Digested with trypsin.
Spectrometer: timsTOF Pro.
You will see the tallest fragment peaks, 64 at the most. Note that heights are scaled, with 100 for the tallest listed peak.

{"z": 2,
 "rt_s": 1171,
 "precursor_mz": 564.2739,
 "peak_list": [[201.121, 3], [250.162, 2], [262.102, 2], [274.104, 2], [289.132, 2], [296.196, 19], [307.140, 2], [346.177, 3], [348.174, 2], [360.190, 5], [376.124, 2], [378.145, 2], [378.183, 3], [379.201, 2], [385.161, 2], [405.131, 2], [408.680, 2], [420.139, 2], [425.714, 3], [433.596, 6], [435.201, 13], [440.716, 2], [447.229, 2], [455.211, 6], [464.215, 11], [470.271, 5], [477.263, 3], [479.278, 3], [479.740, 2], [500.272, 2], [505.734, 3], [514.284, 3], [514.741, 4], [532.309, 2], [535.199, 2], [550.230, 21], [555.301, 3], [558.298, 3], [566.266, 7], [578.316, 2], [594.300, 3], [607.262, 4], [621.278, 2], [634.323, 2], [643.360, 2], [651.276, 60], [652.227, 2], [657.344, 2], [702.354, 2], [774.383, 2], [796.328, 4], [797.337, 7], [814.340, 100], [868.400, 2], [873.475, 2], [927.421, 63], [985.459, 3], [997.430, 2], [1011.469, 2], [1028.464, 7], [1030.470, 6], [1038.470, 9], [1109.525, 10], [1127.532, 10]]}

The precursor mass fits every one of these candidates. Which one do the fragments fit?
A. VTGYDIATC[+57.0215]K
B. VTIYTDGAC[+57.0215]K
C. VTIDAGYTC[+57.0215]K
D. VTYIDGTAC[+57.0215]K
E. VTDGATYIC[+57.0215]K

Candidate B.

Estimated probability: 99%
What each peak is: b2 (201.12), int(TDG) (274.10), y2-H2O (289.13), b3-H2O (296.20), y2 (307.14), y3 (378.18), y4 (435.20), y8-H2O(2+) (455.21), y8(2+) (464.22), b4 (477.26), y9-H2O(2+) (505.73), y9(2+) (514.74), y5 (550.23), b5 (578.32), y6 (651.28), y7-H2O (796.33), y7 (814.34), y8 (927.42), y9 (1028.46), p (1127.53)